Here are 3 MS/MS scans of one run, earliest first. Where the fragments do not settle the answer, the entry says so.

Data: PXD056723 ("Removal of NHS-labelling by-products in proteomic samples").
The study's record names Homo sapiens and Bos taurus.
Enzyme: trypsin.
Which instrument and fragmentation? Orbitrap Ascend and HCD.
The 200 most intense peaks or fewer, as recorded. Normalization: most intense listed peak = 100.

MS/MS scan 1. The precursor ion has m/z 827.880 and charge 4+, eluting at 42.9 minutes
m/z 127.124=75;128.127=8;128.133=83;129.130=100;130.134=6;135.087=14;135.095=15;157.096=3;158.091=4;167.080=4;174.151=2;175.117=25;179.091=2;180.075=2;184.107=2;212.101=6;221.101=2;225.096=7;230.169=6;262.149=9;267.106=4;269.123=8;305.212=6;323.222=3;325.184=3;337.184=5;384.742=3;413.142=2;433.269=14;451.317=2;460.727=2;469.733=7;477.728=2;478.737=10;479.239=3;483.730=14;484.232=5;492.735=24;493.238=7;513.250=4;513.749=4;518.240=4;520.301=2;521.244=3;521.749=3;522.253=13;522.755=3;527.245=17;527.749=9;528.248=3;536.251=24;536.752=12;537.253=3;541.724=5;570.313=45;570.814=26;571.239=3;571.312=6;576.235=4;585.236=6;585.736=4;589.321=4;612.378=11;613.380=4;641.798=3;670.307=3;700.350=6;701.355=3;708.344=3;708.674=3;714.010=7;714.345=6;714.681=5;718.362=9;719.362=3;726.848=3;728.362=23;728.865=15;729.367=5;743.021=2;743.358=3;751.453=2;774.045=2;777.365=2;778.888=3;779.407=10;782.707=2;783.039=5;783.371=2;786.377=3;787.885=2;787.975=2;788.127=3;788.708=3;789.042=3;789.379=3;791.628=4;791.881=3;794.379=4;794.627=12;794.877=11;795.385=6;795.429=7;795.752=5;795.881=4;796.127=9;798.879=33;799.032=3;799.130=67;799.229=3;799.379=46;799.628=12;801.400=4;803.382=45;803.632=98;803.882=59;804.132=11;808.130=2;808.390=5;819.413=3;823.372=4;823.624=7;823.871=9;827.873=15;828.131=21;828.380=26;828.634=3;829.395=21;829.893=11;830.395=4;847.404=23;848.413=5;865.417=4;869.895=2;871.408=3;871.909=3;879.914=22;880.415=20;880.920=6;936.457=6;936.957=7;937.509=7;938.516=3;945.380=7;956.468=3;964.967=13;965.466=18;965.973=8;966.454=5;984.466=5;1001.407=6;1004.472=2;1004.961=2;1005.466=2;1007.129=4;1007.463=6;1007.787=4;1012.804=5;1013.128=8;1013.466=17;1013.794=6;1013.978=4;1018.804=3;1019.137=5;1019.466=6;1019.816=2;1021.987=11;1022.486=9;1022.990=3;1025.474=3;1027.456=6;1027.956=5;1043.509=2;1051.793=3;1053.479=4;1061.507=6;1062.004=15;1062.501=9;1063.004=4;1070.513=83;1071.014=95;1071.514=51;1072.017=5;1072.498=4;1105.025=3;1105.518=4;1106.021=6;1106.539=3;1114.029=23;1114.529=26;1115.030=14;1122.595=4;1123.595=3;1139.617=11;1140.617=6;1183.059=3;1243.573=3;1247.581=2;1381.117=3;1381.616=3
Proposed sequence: [TMTpro]-QS[Phospho]SEEHSPNGLTSDNSDGQGERPLNLR (0.55) / [TMTpro]-QSS[Phospho]EEHSPNGLTSDNSDGQGERPLNLR (0.45)
Protein's organism: Homo sapiens
Ions assigned, taking the likeliest candidate: y1 +R 175.12, y5 612.38, y6^2+ +R 384.74, y10 1139.62, y10^2+ 570.31, y13^2+ +NSD 728.36, y16^2+ +TSD 879.91, y17^2+ +L 936.46, y18^2+ +G 964.97, y19^2+ +N 1021.99, y20^2+ +P 1070.51, y20^3+ 714.01, y21^2+ +S 1114.03, y21^3+ 743.02, y22^3+ +H 788.71, b1 +[TMTpro]-Q 433.27, b5 945.38, b6^2+ +H 541.72, b7^2+ +S 585.24, y1-17 158.09, y6-17 751.45, y8-17 937.51, y10-17 1122.60, y16-17^2+ 871.41, y19-17^2+ 1013.47, y20-18^2+ 1061.51, y20-17^2+ 1062.00, y21-18^2+ 1105.03, b3-98 589.32, b4-98 718.36, b5-98 847.40, b6-98 984.47, b6-98^2+ 492.74, b7-98^2+ 536.25, b7-18^2+ 576.24, b9-98^2+ 641.80, b10-98^2+ 670.31, b11-98^2+ 726.85, precursor-98^4+ 803.38, precursor-18^4+ 823.37, precursor-17^4+ 823.62, precursor^4+ 827.87, internal PN-28 184.11, internal PN 212.10, internal HS 225.10, internal EH 267.11, internal PNG 269.12, internal PLN 325.18, cleaved tag 305.21, tag reporter 127.12, tag reporter 128.13, tag reporter 128.13, tag reporter 129.13, tag reporter 130.13, b6-98^2+ 13C 493.24, b7-98^2+ 13C 536.75, b7-98^2+ 13C2 537.25, y10^2+ 13C 570.81, y10^2+ 13C2 571.31, b7^2+ 13C 585.74, y5 13C 613.38, y20^3+ 13C 714.35, y20^3+ 13C2 714.68, b4-98 13C 719.36, y13^2+ 13C 728.87, y13^2+ 13C2 729.37, y21^3+ 13C 743.36, y22^3+ 13C 789.04, y22^3+ 13C2 789.38, precursor-98^4+ 13C 803.63, precursor-98^4+ 13C2 803.88, precursor-98^4+ 13C3 804.13, precursor-17^4+ 13C 823.87, precursor^4+ 13C 828.13, precursor^4+ 13C2 828.38, precursor^4+ 13C3 828.63, b5-98 13C 848.41, y16-17^2+ 13C 871.91, y16^2+ 13C 880.42, y16^2+ 13C2 880.92, y17^2+ 13C 936.96, y8-17 13C 938.52, y18^2+ 13C 965.47, y18^2+ 13C2 965.97, y19^2+ 13C 1022.49, y19^2+ 13C2 1022.99, y20-17^2+ 13C 1062.50, y20-17^2+ 13C2 1063.00, y20^2+ 13C 1071.01, y20^2+ 13C2 1071.51, y20^2+ 13C3 1072.02, y21-18^2+ 13C 1105.52, y21-18^2+ 13C2 1106.02, y21^2+ 13C 1114.53, y21^2+ 13C2 1115.03, y10-17 13C 1123.60, y10 13C 1140.62

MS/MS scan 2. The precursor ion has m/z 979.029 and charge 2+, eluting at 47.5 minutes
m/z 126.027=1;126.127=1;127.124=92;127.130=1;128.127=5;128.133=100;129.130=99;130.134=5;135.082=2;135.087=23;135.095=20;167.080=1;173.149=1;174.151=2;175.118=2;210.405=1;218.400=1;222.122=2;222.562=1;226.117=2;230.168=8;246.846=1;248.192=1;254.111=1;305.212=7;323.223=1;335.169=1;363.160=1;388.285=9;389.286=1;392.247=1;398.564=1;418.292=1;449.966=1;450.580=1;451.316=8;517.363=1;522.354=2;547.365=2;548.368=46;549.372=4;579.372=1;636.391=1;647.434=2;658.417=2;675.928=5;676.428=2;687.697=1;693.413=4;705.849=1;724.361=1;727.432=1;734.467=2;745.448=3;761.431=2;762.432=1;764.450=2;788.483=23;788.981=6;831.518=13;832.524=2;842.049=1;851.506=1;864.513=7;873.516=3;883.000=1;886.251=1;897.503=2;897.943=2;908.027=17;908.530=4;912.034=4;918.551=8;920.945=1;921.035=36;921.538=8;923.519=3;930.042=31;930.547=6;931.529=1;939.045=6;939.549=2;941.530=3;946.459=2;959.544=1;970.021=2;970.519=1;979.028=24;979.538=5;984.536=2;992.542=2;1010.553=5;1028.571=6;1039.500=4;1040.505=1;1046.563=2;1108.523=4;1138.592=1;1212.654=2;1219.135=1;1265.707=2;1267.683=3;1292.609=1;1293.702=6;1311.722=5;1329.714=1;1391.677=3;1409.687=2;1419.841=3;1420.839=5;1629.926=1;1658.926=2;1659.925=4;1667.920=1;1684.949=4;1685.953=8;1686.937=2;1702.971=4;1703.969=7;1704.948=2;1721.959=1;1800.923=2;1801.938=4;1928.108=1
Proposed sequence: [Acetyl]-ATS[Phospho]PQK[TMTpro]SPSVPK[TMTpro] (0.90) / [Acetyl]-AT[Phospho]SPQK[TMTpro]SPSVPK[TMTpro] (0.05)
PTMs: acetylation on the N-terminus, phosphorylation on S3, a TMTpro tag on K6 and a TMTpro tag on K12 | Order not fixed by the main ion series: A1-S3, P4-Q5
Ions assigned, taking the likeliest candidate: y1 +K[TMTpro] 451.32, y2 +P 548.37, y3 +V 647.43, y4 +S 734.47, y5 +P 831.52, y6 +S 918.55, y7^2+ +K[TMTpro] 675.93, y9^2+ +PQ 788.48, b6 1039.50, b10 1409.69, y11-98^2+ 873.52, b6-98 941.53, b7-98 1028.57, b7-18 1108.52, b9-98 1212.65, b9-18 1292.61, b10-98 1311.72, b10-18 1391.68, precursor-98^2+ 930.04, precursor-18^2+ 970.02, precursor^2+ 979.03, internal PQ 226.12, internal PQK[TMTpro] 658.42, internal PQK[TMTpro]S 745.45, cleaved tag 305.21, tag reporter 126.13, tag reporter 127.12, tag reporter 127.13, tag reporter 128.13, tag reporter 128.13, tag reporter 129.13, tag reporter 130.13, y2 13C 549.37, y7^2+ 13C 676.43, y9^2+ 13C 788.98, y5 13C 832.52, precursor-98^2+ 13C 930.55, precursor-18^2+ 13C 970.52, precursor^2+ 13C 979.54, b6 13C 1040.51

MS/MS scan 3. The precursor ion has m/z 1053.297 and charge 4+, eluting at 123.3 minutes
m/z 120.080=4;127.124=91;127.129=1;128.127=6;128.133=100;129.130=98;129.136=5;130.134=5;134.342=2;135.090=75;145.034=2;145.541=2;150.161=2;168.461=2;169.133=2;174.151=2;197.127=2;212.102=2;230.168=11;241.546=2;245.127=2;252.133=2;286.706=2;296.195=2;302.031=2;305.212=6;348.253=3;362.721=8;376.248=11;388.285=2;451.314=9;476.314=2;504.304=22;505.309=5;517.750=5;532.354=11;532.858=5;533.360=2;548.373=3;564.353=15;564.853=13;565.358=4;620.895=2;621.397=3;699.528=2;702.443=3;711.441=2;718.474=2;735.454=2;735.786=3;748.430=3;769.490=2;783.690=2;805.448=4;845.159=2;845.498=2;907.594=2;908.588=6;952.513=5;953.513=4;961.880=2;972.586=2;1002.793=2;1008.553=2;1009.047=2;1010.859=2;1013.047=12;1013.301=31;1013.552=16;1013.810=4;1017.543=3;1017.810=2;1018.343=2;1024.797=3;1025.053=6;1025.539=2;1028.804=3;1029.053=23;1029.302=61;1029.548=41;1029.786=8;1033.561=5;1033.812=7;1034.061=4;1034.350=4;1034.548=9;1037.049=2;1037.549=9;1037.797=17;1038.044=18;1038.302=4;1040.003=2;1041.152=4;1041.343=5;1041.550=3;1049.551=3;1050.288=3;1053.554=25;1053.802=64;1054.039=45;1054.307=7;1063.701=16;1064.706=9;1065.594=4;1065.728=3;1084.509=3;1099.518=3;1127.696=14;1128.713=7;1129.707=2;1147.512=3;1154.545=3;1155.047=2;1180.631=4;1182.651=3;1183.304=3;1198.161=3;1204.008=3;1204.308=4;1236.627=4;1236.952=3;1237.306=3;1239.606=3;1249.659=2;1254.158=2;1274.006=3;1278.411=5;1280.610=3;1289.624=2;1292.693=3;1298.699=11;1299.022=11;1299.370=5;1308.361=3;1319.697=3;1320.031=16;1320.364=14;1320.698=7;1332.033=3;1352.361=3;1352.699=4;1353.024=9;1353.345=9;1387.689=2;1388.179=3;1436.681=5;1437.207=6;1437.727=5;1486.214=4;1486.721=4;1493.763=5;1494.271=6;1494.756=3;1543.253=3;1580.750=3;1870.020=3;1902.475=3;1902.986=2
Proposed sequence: [TMTpro]-AQPFGFIDS[Phospho]DTDAEEERIPATPVVIPM[Oxidation]K[TMTpro]K[TMTpro] (0.55) / [TMTpro]-AQPFGFIDSDT[Phospho]DAEEERIPATPVVIPM[Oxidation]K[TMTpro]K[TMTpro] (0.20) / [TMTpro]-AQPFGFIDSDTDAEEERIPAT[Phospho]PVVIPM[Oxidation]K[TMTpro]K[TMTpro] (0.10)
Protein's organism: Homo sapiens
Ions assigned, taking the likeliest candidate: y1 +K[TMTpro] 451.31, y4 +PM[Oxidation]K[TMTpro] 1127.70, y4^2+ 564.35, y5^2+ +I 620.90, y21^3+ 1010.86, b1 +[TMTpro]-A 376.25, b2 +Q 504.30, b4 +PF 748.43, b5 +G 805.45, b6 +F 952.51, b7 +I 1065.59, b8 +D 1180.63, y4-64 1063.70, y4-64^2+ 532.35, y7-17^2+ 711.44, b9-98 1249.66, b12-98 1580.75, b18-98^2+ 1154.55, b24-98^2+ 1436.68, a1 348.25, a2 476.31, precursor-98^4+ 1028.80, immonium F 120.08, cleaved tag 305.21, tag reporter 127.12, tag reporter 127.13, tag reporter 128.13, tag reporter 128.13, tag reporter 129.13, tag reporter 129.14, tag reporter 130.13, b2 13C 505.31, y4-64^2+ 13C 532.86, y4-64^2+ 13C2 533.36, y4^2+ 13C 564.85, y4^2+ 13C2 565.36, y5^2+ 13C 621.40, b6 13C 953.51, y4-64 13C 1064.71, b18-98^2+ 13C 1155.05